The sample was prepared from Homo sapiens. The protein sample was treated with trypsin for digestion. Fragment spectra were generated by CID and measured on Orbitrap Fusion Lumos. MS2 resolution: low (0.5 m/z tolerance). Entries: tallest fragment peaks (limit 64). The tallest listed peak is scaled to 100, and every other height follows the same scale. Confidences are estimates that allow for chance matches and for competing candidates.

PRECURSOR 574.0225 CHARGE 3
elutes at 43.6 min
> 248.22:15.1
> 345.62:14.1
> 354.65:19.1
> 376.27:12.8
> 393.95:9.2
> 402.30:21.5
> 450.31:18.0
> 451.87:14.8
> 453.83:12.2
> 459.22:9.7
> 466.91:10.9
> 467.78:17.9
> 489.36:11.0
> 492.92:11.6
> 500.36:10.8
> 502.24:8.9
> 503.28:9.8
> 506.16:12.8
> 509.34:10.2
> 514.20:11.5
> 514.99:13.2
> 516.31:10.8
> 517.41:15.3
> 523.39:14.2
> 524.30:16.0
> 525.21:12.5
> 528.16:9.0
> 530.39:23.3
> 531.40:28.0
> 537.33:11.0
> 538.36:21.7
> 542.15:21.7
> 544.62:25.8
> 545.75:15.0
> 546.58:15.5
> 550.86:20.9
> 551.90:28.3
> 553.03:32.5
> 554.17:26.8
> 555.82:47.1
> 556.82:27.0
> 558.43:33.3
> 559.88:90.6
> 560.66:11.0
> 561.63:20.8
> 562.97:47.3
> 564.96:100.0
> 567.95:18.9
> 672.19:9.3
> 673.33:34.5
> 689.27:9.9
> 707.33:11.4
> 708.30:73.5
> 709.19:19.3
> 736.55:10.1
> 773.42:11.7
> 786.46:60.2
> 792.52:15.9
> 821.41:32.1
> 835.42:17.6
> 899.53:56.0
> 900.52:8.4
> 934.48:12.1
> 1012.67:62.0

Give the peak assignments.
708.30 is y5 | 1012.67 is b8 | 786.46 is b6 | 899.53 is b7 | 673.33 is b5 | 553.03 is y9^2+ | 821.41 is y6 | 709.19 is y5 isotope | 354.65 is y5^2+ | 450.31 is b7^2+ | 467.78 is y7^2+ | 524.30 is y8^2+ | 934.48 is y7 | 773.42 is b12^2+ | 689.27 is y12^2+ | 393.95 is b6^2+ | 900.52 is b7 isotope

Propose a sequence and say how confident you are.
1. (tmt)-LTATGILLHPWLR, near certain

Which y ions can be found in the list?
y5, y6, y7, y8, y9 and y12.

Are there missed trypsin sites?
No missed sites.

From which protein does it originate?
Tribbles homolog 3 (TRIB3, Q96RU7), residues 304 to 316.

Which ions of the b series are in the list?
b5, b6, b7, b8 and b12.